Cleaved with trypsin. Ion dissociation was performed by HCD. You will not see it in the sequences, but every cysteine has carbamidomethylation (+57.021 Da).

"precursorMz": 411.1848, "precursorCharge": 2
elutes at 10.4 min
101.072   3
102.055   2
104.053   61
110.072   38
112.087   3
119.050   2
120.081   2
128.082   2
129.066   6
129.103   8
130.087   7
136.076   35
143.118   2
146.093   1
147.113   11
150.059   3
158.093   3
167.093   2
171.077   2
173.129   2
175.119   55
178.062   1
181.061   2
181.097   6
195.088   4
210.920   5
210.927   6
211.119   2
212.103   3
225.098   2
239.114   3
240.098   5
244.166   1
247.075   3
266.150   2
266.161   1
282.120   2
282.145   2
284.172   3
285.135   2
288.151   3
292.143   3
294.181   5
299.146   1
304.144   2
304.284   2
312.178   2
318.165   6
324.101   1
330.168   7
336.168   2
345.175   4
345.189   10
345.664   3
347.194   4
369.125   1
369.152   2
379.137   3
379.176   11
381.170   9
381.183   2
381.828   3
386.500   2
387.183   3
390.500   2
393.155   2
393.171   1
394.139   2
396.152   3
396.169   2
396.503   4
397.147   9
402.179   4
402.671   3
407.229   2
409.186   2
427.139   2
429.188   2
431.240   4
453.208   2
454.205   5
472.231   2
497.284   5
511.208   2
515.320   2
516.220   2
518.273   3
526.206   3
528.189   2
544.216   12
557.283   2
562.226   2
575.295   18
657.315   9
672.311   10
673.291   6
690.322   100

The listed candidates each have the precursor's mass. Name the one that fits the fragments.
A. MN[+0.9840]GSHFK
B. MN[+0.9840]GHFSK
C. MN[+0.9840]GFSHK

A, which is MN[+0.9840]GSHFK.

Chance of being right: 0.99
Peaks accounted for:
y6	690.322
imm M	104.053
imm H	110.072
y5	575.295
y1	147.113
y6-H2O	672.311
internal-N[+0.9840]GSH	397.147
y1-H2O	129.103
y1-NH3	130.087
y6-NH3	673.291
y2	294.181
y3	431.240
p-H2O^2	402.179
y6^2	345.664
y4	518.273
y5^2	288.151
p-NH3^2	402.671
b2	247.075
internal-GSH	282.120
internal-SH	225.098
imm F	120.081
b5	528.189
internal-GSHF	429.188
internal-HF	285.135
y5-H2O	557.283